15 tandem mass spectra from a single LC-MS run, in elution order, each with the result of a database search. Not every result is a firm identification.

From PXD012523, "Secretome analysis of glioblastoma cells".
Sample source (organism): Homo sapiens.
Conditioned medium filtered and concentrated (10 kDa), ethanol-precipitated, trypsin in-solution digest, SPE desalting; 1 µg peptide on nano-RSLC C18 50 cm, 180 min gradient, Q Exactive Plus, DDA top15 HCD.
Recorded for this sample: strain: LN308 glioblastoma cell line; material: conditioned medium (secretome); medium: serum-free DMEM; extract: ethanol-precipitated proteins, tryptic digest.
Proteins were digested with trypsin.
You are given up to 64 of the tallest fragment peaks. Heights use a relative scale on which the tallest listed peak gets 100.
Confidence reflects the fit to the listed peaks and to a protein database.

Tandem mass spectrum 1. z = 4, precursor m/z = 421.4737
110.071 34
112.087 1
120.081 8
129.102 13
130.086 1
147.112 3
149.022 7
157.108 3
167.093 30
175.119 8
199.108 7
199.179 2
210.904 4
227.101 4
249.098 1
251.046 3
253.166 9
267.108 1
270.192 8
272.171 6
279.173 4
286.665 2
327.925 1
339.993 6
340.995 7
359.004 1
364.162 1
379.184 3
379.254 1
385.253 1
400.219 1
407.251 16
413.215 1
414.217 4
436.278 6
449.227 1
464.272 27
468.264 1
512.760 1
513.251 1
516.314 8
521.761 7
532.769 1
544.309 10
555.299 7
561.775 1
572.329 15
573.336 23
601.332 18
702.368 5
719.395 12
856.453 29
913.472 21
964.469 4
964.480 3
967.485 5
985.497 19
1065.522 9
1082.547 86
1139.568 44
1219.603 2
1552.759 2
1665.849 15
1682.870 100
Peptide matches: {"IRH(cam)HPEHFSGRPR": "50%", "IRHH(cam)PEHFSGRPR": "15%", "(cam)-IRHHPEHFSGRPR": "5%", "something else": "30%"}
The doubt is over which residue is modified.
Matched peaks under the best match: imm H = 110.071, imm R-NH3 = 112.087, imm F = 120.081, y1-H2O = 157.108, y1 = 175.119, internal PE-CO = 199.108, internal PE = 227.101, internal EH-H2O = 249.098, b2-NH3 = 253.166, internal EH = 267.108, b2 = 270.192, y2 = 272.171, y5²⁺ = 286.665, internal HPE = 364.162, b6²⁺ = 414.217, a3 = 436.278, b3 = 464.272, y4-NH3 = 468.264, y9-H2O²⁺ = 532.769, y5-NH3 = 555.299, y5 = 572.329, a4 = 573.336, b4 = 601.332, y6-NH3 = 702.368, y6 = 719.395, y7 = 856.453, b7 = 964.480, y8-H2O = 967.485, y8 = 985.497, y9-NH3 = 1065.522, y9 = 1082.547, y10 = 1219.603, y12-NH3 = 1552.759, precursor = 1682.870

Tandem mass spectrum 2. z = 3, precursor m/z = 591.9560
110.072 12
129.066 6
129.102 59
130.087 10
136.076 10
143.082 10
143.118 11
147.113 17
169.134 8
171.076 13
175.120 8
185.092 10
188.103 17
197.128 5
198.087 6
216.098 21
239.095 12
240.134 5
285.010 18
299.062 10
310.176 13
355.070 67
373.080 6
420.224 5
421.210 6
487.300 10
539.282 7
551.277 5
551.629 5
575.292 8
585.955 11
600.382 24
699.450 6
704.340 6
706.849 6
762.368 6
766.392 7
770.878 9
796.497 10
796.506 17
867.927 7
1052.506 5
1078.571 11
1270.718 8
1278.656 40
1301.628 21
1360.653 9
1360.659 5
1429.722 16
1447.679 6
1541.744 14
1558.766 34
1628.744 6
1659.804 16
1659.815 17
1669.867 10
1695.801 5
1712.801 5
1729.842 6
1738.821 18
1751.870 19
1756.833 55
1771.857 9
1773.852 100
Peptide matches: unassigned

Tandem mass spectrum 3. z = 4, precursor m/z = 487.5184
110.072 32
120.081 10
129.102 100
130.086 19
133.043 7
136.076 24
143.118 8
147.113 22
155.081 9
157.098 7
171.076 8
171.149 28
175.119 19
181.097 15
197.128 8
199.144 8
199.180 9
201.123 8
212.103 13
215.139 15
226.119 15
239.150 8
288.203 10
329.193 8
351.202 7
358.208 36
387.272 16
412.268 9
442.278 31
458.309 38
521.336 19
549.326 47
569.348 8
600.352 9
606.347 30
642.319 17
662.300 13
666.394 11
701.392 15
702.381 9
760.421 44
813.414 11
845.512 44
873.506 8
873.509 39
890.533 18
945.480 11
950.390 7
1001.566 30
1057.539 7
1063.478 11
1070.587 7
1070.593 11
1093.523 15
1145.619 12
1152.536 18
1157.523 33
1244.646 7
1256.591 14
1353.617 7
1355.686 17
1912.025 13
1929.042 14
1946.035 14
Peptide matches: {"(cam)-VRVHGPGIQSGTTNKPNK": "85%", "something else": "15%"}
Molecular formula: C82H139N29O26
Matched peaks: imm H = 110.072, a1 = 129.102, y1-NH3 = 130.086, y1 = 147.113, b1 = 157.098, internal GPG = 212.103, y6²⁺ = 351.202, y3 = 358.208, b3 = 412.268, b4 = 549.326, y5 = 600.352, b5 = 606.347, y6 = 701.392, b7 = 760.421, a8 = 845.512, b8 = 873.506, b9 = 1001.566, b10-H2O = 1070.587, b11 = 1145.619

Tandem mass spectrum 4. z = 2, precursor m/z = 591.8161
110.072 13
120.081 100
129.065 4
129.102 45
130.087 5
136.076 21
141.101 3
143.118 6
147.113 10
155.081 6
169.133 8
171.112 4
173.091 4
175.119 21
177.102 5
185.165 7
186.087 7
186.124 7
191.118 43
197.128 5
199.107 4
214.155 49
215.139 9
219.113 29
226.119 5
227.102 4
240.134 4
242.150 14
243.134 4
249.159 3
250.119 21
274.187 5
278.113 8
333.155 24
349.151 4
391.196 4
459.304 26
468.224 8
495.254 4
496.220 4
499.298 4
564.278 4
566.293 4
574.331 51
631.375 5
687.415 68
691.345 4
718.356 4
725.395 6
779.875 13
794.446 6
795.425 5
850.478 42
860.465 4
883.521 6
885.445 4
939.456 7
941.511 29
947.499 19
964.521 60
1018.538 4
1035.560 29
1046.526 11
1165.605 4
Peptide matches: {"FANYIDK(cam)VR": "75%", "something else": "25%"}
Matched peaks: imm F = 120.081, imm Y = 136.076, y1 = 175.119, internal AN = 186.087, a2 = 191.118, b2 = 219.113, internal NY-CO = 250.119, y2 = 274.187, internal NY = 278.113, b3 = 333.155, internal ANY = 349.151, internal NYI = 391.196, y3 = 459.304, a4 = 468.224, b4 = 496.220, y4 = 574.331, y5 = 687.415, y6 = 850.478, y7-NH3 = 947.499, y7 = 964.521, y8-NH3 = 1018.538, y8 = 1035.560

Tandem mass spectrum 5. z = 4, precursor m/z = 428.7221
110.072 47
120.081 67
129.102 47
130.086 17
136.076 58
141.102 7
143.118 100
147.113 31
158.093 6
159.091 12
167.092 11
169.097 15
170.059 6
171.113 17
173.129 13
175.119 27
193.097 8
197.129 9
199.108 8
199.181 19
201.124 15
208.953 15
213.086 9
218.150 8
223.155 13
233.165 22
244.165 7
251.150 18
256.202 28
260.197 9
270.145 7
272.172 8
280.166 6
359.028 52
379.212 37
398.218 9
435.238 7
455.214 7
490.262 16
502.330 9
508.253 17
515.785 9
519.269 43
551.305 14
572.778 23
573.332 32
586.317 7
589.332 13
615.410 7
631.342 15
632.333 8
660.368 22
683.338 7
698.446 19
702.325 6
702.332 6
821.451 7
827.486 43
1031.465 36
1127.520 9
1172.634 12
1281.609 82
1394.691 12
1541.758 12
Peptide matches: {"GIFLHLSNQH(cam)EFGR": "75%", "something else": "25%"}
Matched peaks: imm H = 110.072, imm F = 120.081, a2 = 143.118, y1-NH3 = 158.093, b2 = 171.113, y1 = 175.119, y3 = 379.212, internal FLH = 398.218, y4 = 508.253, y9²⁺ = 572.778, y5 = 702.332, y8 = 1031.465, y9-NH3 = 1127.520, y10 = 1281.609, y11 = 1394.691, y12 = 1541.758

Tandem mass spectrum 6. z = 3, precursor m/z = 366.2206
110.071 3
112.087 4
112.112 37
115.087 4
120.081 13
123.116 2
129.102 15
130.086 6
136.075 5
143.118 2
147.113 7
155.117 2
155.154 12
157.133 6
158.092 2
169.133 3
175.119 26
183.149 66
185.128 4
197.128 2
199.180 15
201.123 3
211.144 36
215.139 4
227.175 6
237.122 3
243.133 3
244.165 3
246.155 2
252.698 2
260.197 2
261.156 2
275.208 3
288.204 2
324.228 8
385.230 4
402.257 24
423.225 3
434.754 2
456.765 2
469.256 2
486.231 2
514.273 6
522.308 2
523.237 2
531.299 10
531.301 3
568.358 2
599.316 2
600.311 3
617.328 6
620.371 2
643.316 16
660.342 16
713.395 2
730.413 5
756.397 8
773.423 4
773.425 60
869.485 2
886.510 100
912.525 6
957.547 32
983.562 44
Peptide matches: {"(+26)-IALLEEARR": "75%", "something else": "25%"}
Matched peaks: imm R-NH3 = 112.087, a1 = 112.112, internal AL-CO = 157.133, y1-NH3 = 158.092, y1 = 175.119, a2 = 183.149, internal AL = 185.128, internal LL-CO = 199.180, b2 = 211.144, internal LE-CO = 215.139, internal LL = 227.175, internal LE = 243.133, b3 = 324.228, y3-NH3 = 385.230, y3 = 402.257, y7-H2O²⁺ = 434.754, internal EEAR = 486.231, y4-NH3 = 514.273, y4 = 531.299, y5-NH3 = 643.316, y5 = 660.342, y6-NH3 = 756.397, y6 = 773.425, y7-NH3 = 869.485, y7 = 886.510, y8 = 957.547

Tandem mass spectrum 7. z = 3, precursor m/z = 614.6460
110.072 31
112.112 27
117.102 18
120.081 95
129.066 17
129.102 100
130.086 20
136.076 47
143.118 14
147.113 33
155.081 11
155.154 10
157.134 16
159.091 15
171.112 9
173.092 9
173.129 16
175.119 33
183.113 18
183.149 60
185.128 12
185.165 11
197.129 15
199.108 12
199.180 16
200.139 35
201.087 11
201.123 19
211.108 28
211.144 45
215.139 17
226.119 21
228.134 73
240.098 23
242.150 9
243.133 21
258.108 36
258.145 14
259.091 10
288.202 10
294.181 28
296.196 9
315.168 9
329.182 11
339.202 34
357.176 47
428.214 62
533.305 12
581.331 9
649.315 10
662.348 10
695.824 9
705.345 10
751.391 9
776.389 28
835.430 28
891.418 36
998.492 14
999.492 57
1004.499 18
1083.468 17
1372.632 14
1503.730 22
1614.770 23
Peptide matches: {"(+26)-IAQLEEQLDNETKER": "85%", "something else": "15%"}
Matched peaks: a1 = 112.112, y1 = 175.119, a2 = 183.149, b2 = 211.144, b3 = 339.202, internal QLD = 357.176, y4 = 533.305, b5 = 581.331, y5 = 662.348, y11²⁺ = 695.824, y6 = 776.389, y7 = 891.418, y8 = 1004.499, y11-H2O = 1372.632, y12 = 1503.730, y13-NH3 = 1614.770

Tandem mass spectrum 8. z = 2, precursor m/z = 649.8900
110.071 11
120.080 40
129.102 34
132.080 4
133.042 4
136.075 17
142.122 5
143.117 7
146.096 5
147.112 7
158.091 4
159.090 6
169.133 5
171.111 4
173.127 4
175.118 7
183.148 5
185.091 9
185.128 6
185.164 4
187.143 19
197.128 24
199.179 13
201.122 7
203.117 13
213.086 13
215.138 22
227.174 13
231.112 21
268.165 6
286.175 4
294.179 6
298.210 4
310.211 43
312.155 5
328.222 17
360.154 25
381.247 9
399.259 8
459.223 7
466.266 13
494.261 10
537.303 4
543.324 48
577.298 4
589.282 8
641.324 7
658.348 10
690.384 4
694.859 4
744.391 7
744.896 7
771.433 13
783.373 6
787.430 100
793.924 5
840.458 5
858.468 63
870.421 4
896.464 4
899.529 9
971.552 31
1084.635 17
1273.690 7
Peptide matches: {"LTLLAPLN(-nh3)SVFK": "40%", "something else": "60%"}
Matched peaks: imm F = 120.080, y1-H2O = 129.102, y1 = 147.112, internal LA = 185.128, a2 = 187.143, b2-H2O = 197.128, internal LL-CO = 199.179, b2 = 215.138, internal LL = 227.174, y2 = 294.179, internal LLA = 298.210, b3-H2O = 310.211, b3 = 328.222, internal TLLA = 399.259, internal PLN(-nh3)SV = 494.261, y5 = 577.298, internal PLN(-nh3)SVF = 641.324, y6 = 690.384, y7 = 787.430, y8-H2O = 840.458, y8 = 858.468, y9 = 971.552, y10 = 1084.635

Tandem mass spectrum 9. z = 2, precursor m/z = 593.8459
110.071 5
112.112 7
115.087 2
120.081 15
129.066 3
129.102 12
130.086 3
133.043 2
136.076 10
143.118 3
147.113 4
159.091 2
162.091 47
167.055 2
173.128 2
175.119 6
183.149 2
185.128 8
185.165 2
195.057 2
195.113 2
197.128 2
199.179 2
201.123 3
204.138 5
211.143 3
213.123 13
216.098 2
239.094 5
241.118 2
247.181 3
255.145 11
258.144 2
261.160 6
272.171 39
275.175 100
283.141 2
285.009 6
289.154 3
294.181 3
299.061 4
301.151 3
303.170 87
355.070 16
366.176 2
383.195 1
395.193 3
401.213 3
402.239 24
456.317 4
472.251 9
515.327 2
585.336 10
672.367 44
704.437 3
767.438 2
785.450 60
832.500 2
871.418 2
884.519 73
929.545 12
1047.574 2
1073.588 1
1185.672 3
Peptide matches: {"(+26)-IYVISLAEPR": "80%", "something else": "20%"}
Matched peaks: a1 = 112.112, imm Y = 136.076, internal IS-CO = 173.128, y1 = 175.119, internal LA = 185.128, internal IS = 201.123, y2-NH3 = 255.145, y2 = 272.171, a2 = 275.175, b2 = 303.170, y3 = 401.213, b3 = 402.239, y4 = 472.251, b4 = 515.327, y5 = 585.336, y6 = 672.367, y7-H2O = 767.438, y7 = 785.450, y8 = 884.519, y9 = 1047.574

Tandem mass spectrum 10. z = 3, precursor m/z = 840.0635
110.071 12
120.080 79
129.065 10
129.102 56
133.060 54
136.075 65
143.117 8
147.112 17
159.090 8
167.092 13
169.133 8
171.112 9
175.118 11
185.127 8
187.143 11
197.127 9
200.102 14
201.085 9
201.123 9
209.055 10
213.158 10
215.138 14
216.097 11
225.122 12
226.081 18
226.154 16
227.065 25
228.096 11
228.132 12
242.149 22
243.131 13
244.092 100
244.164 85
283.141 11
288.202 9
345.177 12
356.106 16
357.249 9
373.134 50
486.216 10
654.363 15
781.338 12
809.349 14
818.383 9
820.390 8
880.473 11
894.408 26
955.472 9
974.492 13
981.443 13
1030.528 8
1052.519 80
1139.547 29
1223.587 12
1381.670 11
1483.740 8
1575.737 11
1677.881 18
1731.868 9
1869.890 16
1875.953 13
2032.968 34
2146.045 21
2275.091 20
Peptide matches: {"DQELYFFH(cam)ELSPGSC(cam)FFLPK": "85%", "something else": "15%"}
Molecular formula: C119H164N26O33S
Matched peaks: imm H = 110.071, imm F = 120.080, y1-H2O = 129.102, imm Y = 136.075, y1 = 147.112, internal LS = 201.123, internal EL-CO = 215.138, a2 = 216.097, internal EL-H2O = 225.122, b2-H2O = 226.081, y2-H2O = 226.154, b2-NH3 = 227.065, internal EL = 243.131, b2 = 244.092, y2 = 244.164, b3-NH3 = 356.106, y3 = 357.249, b3 = 373.134, b4 = 486.216, y8 = 955.472, y9 = 1052.519, y10 = 1139.547, y12 = 1381.670, y13 = 1575.737, y15 = 1869.890, y16 = 2032.968, y17 = 2146.045, y18 = 2275.091

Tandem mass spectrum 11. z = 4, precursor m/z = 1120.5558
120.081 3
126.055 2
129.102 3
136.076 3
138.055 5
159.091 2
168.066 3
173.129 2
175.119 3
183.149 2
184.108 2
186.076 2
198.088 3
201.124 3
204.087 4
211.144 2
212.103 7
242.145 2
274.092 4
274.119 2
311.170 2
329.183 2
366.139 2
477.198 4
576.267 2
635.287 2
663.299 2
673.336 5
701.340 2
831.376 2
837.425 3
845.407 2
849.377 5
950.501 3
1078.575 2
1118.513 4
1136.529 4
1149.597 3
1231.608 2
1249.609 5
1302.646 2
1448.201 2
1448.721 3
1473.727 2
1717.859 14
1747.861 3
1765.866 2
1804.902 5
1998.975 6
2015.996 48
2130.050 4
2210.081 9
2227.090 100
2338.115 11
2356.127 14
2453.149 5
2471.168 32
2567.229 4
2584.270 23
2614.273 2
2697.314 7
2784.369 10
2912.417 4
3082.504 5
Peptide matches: no confident match

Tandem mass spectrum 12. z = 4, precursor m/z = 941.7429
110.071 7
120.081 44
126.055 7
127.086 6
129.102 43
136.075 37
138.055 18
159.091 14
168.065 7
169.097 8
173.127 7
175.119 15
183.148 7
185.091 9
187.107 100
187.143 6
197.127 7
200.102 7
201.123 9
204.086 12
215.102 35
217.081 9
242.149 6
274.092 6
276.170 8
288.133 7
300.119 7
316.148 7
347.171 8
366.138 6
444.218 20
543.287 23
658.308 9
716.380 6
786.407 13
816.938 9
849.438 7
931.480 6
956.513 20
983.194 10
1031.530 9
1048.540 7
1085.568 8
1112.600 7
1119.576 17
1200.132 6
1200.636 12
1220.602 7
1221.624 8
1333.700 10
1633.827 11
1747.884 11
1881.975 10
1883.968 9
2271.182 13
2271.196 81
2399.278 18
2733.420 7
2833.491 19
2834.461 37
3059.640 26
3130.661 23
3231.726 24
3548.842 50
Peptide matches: {"DVTDTTALITWFKPLAEIDGIELTYGIKDVPGDR isolated at M+1": "99%"}
Molecular formula: C171H268N40O55
Matched peaks: imm F = 120.081, imm Y = 136.075, imm W = 159.091, internal VT-CO = 173.127, y1 = 175.119, a2 = 187.107, internal VP = 197.127, internal VT = 201.123, b2 = 215.102, internal TD = 217.081, internal FK = 276.170, internal TW = 288.133, b3 = 316.148, y3 = 347.171, y4 = 444.218, y5 = 543.287, y6 = 658.308, y7 = 786.407, y15²⁺ = 816.938, y9 = 956.513, b10 = 1031.530, y10 = 1119.576, y22²⁺ = 1200.132, y22²⁺ iso1 = 1200.636, y12 = 1333.700, y16 = 1747.884, precursor²⁺ = 1881.975, y21 = 2271.182, y22 = 2399.278, y25 = 2833.491, y27 = 3059.640, y28 = 3130.661, y29 = 3231.726, y32 = 3548.842

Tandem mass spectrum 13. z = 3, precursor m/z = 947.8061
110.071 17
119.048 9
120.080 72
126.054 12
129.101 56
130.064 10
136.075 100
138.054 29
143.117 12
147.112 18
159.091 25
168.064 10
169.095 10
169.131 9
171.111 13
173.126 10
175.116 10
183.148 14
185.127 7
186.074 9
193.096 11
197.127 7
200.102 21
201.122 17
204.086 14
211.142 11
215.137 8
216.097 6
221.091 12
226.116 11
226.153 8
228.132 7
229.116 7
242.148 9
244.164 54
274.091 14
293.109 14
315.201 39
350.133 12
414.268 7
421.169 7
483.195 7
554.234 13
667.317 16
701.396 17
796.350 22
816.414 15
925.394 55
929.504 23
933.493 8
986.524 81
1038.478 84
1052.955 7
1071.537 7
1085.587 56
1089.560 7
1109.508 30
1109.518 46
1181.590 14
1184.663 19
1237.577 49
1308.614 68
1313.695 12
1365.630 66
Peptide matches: unassigned

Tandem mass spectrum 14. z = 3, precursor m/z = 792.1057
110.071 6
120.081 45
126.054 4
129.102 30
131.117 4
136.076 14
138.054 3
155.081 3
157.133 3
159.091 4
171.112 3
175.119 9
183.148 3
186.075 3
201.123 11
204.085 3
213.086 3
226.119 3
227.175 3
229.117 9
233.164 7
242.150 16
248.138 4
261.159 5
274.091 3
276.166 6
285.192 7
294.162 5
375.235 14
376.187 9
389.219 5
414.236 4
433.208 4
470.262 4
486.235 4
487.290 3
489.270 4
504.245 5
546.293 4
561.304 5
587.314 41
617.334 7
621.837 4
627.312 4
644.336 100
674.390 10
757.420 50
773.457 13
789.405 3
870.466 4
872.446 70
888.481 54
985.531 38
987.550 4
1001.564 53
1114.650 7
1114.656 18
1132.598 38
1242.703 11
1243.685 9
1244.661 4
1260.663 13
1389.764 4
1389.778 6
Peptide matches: {"(cam)-VKEFIVDILQFLDIGPDVTR": "55%", "VK(cam)EFIVDILQFLDIGPDVTR": "15%", "something else": "30%"}
The doubt is over which residue is modified.
Matched peaks under the best match: imm F = 120.081, a1 = 129.102, internal GP = 155.081, internal IG = 171.112, y1 = 175.119, internal VT = 201.123, internal PD = 213.086, internal IL = 227.175, internal DI = 229.117, internal FI-CO = 233.164, internal LQ = 242.150, internal FI = 261.159, y2 = 276.166, b2 = 285.192, y5²⁺ = 294.162, y3 = 375.235, internal FLD = 376.187, internal LQF = 389.219, b3 = 414.236, internal DILQ = 470.262, internal EFIV = 489.270, internal QFLD = 504.245, b4 = 561.304, y5 = 587.314, y6-NH3 = 627.312, y6 = 644.336, b5 = 674.390, y7 = 757.420, b6 = 773.457, b7-H2O = 870.466, y8 = 872.446, b7 = 888.481, y9 = 985.531, b8 = 1001.564, b9 = 1114.650, y10 = 1132.598, b10 = 1242.703, y11 = 1260.663, b11 = 1389.778

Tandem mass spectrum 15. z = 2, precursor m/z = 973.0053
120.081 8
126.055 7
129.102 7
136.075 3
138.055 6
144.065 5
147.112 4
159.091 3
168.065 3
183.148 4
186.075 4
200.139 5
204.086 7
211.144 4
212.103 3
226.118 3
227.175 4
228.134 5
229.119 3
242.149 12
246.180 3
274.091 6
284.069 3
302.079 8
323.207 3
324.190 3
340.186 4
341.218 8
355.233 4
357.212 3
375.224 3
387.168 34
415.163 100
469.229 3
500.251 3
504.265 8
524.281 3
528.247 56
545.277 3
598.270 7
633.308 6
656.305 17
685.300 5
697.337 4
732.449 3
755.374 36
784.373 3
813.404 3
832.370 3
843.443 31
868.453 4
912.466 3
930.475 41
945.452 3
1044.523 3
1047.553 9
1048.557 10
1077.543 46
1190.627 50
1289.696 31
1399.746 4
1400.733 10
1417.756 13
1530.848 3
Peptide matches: {"C(pyrocam)SALLQVIFSPLEEEVK": "70%", "something else": "30%"}
Matched peaks: imm F = 120.081, y1-H2O = 129.102, y1 = 147.112, internal PL-CO = 183.148, internal QV-CO = 200.139, internal PL = 211.144, internal LL = 227.175, internal QV = 228.134, internal EV = 229.119, internal LQ = 242.149, y2 = 246.180, b3-H2O = 284.069, b3 = 302.079, internal PLE = 340.186, internal LQV = 341.218, internal LLQ = 355.233, y3-H2O = 357.212, y3 = 375.224, a4 = 387.168, b4 = 415.163, internal PLEE = 469.229, a5 = 500.251, y4 = 504.265, b5 = 528.247, internal PLEEE = 598.270, y5 = 633.308, b6 = 656.305, internal PLEEEV = 697.337, b7 = 755.374, y7 = 843.443, b8 = 868.453, y8-H2O = 912.466, y8 = 930.475, y9 = 1077.543, y10 = 1190.627, y11 = 1289.696, y12-H2O = 1399.746, y12-NH3 = 1400.733, y12 = 1417.756, y13 = 1530.848